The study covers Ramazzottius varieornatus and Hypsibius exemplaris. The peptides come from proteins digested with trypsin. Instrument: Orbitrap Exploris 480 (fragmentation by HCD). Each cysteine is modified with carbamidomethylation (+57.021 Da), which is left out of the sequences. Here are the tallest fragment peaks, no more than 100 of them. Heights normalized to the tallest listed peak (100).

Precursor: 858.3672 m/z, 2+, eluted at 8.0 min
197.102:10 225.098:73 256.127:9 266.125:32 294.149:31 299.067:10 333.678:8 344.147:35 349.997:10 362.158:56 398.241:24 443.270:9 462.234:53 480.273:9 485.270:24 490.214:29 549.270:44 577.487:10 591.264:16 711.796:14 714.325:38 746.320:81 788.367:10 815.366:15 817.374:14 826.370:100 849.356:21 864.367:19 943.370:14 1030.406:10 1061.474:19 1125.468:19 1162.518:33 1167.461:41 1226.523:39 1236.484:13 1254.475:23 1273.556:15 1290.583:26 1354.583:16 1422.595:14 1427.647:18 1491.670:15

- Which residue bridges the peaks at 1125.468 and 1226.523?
  The difference is 101.055, which corresponds to threonine (T), residue mass 101.048.

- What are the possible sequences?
  SHHQTSADSTDSPAM[Oxidation]K [99%]

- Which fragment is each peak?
  a2: 197.102
b2: 225.098
int. SPA: 256.127
int. HQ: 266.125
y2: 294.149
b3-H2O: 344.147
b3: 362.158
y4-CH4SO: 398.241
y4: 462.234
y5-CH4SO: 485.270
b4: 490.214
y5: 549.270
b5: 591.264
b14^2+: 711.796
y14-CH4SO^2+: 714.325
y14^2+: 746.320
prec-CH4SO^2+: 826.370
prec-H2O^2+: 849.356
b8: 864.367
y11-CH4SO: 1061.474
y11: 1125.468
y12-CH4SO: 1162.518
b11: 1167.461
y12: 1226.523
b12-H2O: 1236.484
b12: 1254.475
y13-CH4SO: 1290.583
y13: 1354.583
b14: 1422.595
y14-CH4SO: 1427.647

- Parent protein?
  Uncharacterized protein (RvY_00942-1, A0A1D1UEJ7, Ramazzottius varieornatus), residues 49 to 64.

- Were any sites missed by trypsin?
  No missed cleavages.

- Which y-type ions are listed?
  y2, y4, y5, y11, y12, y13 and y14.